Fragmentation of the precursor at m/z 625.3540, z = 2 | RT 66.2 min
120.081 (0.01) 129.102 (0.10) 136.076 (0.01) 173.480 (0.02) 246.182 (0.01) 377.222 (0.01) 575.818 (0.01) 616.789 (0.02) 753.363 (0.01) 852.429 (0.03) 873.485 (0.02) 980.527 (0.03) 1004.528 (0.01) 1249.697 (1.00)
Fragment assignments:
- 246.18: y2
- 377.22: y3
- 753.36: y6
- 852.43: y7
- 980.53: y8
- 873.49: b8
- 1004.53: b9
- 129.10: a2
- 1249.70: precursor
- 120.08: Imm-F
Suggested sequence: GVIKVFNDMKV (99%)
Mods: none | Molecular formula: C57H96N14O15S | Mass error: +2.7 ppm | Explained intensity: 95% | Bond coverage: 5 of 10 | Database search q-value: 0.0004 | Protein match: Cofilin-1 (CFL1, P23528) | Protein positions: 10-20 | Species: Homo sapiens

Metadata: Species of origin: Homo sapiens. Recorded for this sample: run type: fraction series; strain: SK-N-MC expressing HLA-A*02:01; material: cells; health: Ewing sarcoma; treatment: untreated; extract: HLA class I peptides (bb7.2 immunoprecipitation); fraction: 6. Take into account that no protease digestion was applied to these peptides. Measurements were performed with Orbitrap Fusion as the instrument.